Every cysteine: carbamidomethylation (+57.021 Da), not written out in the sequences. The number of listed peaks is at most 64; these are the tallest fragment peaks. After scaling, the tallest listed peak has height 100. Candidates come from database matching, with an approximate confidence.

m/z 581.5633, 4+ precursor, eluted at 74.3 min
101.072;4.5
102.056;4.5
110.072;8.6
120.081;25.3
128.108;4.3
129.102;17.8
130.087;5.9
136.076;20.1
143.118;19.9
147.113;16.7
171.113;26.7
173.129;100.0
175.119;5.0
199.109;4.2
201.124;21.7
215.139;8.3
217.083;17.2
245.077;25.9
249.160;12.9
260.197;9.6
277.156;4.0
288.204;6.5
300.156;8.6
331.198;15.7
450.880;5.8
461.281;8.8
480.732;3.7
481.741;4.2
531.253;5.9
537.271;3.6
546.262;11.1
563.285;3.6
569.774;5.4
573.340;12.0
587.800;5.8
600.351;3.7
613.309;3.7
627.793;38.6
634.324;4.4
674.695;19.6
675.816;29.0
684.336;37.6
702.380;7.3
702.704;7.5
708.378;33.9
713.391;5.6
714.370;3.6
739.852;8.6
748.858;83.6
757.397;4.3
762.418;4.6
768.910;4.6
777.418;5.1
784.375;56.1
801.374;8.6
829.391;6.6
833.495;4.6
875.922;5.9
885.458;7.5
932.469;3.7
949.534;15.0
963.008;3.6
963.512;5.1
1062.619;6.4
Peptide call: SITPNEKQPEHLGLDQYIIK (prob. 0.99)
Formula: C104H167N27O33; Theoretical neutral mass: 2322.2220 Da; Precursor mass error: +0.9 ppm; Matched intensity: 35%; Protein: Calcium uptake protein 1, mitochondrial (Micu1, Q8VCX5); Location: 157-176; Taxon: Mus musculus
Fragment matches:
101.072 → imm Q
102.056 → imm E
110.072 → imm H
129.102 → y1-18
130.087 → y1-17
136.076 → imm Y
147.113 → y1
173.129 → a2
201.124 → b2
260.197 → y2
674.695 → y17^3
708.378 → y18^3
713.391 → y12^2
768.910 → y13-17^2
777.418 → y13^2
949.534 → y8
963.008 → y16^2
963.512 → y16^2 isotope
1062.619 → y9

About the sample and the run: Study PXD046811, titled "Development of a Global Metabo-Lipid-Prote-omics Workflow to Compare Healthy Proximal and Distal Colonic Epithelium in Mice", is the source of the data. Sampled organism(s): Mus musculus. Recorded for this sample: genotype: wild type; health: healthy. Protease: trypsin. MS2 spectra: HCD, acquired on Q Exactive HF-X.